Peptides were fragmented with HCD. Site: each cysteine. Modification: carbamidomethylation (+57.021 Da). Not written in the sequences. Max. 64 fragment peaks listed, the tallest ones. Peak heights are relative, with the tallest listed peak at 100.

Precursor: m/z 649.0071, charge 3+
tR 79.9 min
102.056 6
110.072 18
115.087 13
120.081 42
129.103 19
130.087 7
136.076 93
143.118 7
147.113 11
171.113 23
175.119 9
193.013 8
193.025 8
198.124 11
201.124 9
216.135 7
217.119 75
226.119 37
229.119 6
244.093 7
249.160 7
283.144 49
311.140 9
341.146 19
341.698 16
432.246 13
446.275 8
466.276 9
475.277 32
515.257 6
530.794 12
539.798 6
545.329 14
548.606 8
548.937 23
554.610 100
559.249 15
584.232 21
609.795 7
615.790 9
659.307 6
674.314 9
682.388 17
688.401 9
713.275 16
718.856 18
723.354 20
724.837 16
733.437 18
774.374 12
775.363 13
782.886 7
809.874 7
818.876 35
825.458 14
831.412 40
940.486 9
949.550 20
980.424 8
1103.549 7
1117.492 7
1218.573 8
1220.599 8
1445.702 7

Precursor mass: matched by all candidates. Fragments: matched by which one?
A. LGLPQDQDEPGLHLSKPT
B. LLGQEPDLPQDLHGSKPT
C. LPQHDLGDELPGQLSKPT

Best fit: A

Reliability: 0.99
Fragment annotation: 102.056 = y1-H2O+; 110.072 = imm. H; 143.118 = a2+; 171.113 = b2+; 217.119 = y2+; 341.146 = int. PQD; 341.698 = y6++; 432.246 = y4+; 466.276 = y9-H2O++; 475.277 = y9++; 530.794 = y10-H2O++; 539.798 = y10++; 545.329 = y5+; 554.610 = y15+++; 584.232 = int. PQDQD; 682.388 = y6+; 713.275 = int. PQDQDE; 718.856 = y13++; 774.374 = y14-NH3++; 782.886 = y14++; 831.412 = y15++; 949.550 = y9+